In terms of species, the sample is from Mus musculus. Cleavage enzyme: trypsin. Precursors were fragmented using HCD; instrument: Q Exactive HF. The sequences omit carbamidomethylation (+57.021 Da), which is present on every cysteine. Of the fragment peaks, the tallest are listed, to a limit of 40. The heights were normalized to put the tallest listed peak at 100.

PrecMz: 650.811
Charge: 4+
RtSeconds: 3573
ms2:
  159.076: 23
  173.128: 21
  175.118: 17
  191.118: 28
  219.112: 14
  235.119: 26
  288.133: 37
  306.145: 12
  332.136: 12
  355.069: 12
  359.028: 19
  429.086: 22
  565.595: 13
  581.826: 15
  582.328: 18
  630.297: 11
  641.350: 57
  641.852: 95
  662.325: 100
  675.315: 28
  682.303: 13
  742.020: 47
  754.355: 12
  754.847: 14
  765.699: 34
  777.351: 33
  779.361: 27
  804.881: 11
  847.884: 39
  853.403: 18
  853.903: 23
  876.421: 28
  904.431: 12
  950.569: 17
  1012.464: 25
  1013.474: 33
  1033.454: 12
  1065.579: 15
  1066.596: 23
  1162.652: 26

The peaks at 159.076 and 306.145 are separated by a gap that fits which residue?
The interval measures 147.069 and matches phenylalanine (F), residue mass 147.068.

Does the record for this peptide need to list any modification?
No.

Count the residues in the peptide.
Length: 22 residues.

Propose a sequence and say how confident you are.
GTFASLSELHCDRLHVDPENFR (confidence 99%)

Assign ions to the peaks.
b2 at 159.076, y1 at 175.118, FA-CO internal at 191.118, FA internal at 219.112, b3-H2O at 288.133, b3 at 306.145, y13 3+ at 565.595, y5 at 662.325, y16 3+ at 675.315, y18 3+ at 742.020, y19 3+ at 765.699, y6 at 777.351, y12 2+ at 779.361, y13 2+ at 847.884, b15-H2O 2+ at 853.903, y7 at 876.421, y14 2+ at 904.431, y16 2+ at 1012.464, y8 at 1013.474

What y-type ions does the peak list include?
y1, y5, y6, y7, y8, y12, y13, y14, y16, y18 and y19.

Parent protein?
Beta-globin (Hbbt1, A8DUP5), residues 84 to 105.

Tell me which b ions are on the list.
b2 and b3.